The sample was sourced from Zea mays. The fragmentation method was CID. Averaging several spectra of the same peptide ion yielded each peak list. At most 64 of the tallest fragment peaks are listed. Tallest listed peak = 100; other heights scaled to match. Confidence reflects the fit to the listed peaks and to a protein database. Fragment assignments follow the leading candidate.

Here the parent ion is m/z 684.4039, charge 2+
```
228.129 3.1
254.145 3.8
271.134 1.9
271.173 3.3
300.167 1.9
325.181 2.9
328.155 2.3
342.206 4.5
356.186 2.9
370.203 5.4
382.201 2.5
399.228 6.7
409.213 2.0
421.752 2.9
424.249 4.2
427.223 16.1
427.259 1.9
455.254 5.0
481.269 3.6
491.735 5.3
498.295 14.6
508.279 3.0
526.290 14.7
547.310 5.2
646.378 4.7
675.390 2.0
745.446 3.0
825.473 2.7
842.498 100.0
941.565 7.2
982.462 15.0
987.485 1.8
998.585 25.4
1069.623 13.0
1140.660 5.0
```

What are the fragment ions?
547.310 -> y5+ | 646.378 -> y6+ | 745.446 -> y7+ | 842.498 -> y8+ | 421.752 -> y8++ | 941.565 -> y9+ | 998.585 -> y10+ | 1069.623 -> y11+ | 1140.660 -> y12+ | 228.129 -> b3+ | 370.203 -> b5+ | 427.223 -> b6+ | 526.290 -> b7+ | 825.473 -> y8-NH3+ | 409.213 -> b6-H2O+ | 508.279 -> b7-H2O+ | 342.206 -> a5+ | 399.228 -> a6+ | 498.295 -> a7+ | 675.390 -> precursor-H2O++ | 254.145 -> int. GVP | 325.181 -> int. AGVP

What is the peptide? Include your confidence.
1. AGVAAGVPVVGLTTR (very strong, 99%)

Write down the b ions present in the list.
b3, b5, b6 and b7.

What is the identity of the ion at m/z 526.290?
The signal at m/z 526.290 corresponds to b7+, namely the first 7 residues (AGVAAGV), charge 1+.

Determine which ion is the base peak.
The identity of the m/z 842.498 peak is y8+: the last 8 residues (PVVGLTTR), charge 1+.

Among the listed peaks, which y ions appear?
y5, y6, y7, y8, y9, y10, y11 and y12.